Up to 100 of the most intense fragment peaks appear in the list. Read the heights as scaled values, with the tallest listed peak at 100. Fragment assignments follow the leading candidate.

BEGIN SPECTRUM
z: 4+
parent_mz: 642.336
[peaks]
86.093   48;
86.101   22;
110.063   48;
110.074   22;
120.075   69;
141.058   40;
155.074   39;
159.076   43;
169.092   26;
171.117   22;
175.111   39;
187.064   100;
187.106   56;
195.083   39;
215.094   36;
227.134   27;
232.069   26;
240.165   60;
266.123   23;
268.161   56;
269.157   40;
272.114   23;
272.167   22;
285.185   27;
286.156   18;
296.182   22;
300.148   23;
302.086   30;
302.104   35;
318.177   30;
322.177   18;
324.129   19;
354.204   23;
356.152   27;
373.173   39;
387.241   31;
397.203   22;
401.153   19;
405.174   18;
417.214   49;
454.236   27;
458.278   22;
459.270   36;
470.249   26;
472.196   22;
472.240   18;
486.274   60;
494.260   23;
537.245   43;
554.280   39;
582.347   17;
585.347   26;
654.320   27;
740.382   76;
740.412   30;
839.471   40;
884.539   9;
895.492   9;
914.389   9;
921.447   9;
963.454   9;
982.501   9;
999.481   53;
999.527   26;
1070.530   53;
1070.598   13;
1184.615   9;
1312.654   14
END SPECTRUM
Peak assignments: 417.214 (y4), 554.280 (y5 +H), 740.382 (y7 +SV), 999.481 (y9 +C(+57.02)V), 1070.530 (y10 +A), 1312.654 (y12 +EI), 302.104 (b3 +GED), 537.245 (y5-NH3), 159.076 (a2), 486.274 (internal PGLFA), 110.074 (imm(H))
Peptide: GEDVVIPGLFAVGEIAC(+57.02)VSVHGANR
Confidence: 90%
Backbone bonds with an ion: 7 of 24; Precursor neutral mass: 2565.315 Da

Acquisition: Material from Klebsiella pneumoniae was analysed. Conditions of this sample: extract: phosphopeptide enrichment. Proteolytic enzyme: trypsin. The instrument used was TripleTOF 5600.